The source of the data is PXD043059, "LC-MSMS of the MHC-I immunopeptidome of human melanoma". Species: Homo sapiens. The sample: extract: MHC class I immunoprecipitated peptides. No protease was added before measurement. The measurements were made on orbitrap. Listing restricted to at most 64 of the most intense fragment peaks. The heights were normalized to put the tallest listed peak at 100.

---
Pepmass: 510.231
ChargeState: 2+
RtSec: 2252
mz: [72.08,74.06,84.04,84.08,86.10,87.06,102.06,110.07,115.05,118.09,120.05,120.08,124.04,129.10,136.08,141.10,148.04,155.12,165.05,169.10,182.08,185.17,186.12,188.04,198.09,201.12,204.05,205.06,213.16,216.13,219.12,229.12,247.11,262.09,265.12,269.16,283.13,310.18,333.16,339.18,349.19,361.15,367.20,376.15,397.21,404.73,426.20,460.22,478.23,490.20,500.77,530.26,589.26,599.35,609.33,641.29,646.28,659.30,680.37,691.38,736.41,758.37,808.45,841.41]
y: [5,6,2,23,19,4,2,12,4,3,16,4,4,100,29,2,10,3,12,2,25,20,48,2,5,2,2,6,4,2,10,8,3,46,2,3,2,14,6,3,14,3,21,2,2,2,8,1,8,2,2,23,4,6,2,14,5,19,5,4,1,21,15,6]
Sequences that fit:
1. GGM(+15.99)VEYGKY (prob. 0.99)
Modified residues: oxidation on M3 | Elemental formula: C45H66N10O15S | Theoretical neutral mass: 1018.4430 Da | Bond coverage: 7 of 8 | Protein match: Host cell factor 1 (HCFC1, P51610) | Order taken from the database: none
Assigned peaks: 262.09 = b3; 136.08 = immonium Y; 182.08 = y1; 530.26 = y4; 84.08 = immonium K-NH3; 367.20 = y3; 758.37 = y6; 659.30 = y5; 310.18 = y2; 641.29 = y5-H2O; 349.19 = y3-H2O; 426.20 = b5-CH4SO; 478.23 = parent-CH4SO²⁺; 333.16 = a4; 841.41 = y7-CH4SO; 646.28 = b7-CH4SO; 198.09 = b3-CH4SO; 87.06 = a2; 115.05 = b2; 589.26 = b6-CH4SO; 361.15 = b4; 490.20 = b5; 376.15 = int. M(+15.99)VE; 102.06 = immonium E; 84.04 = immonium E-H2O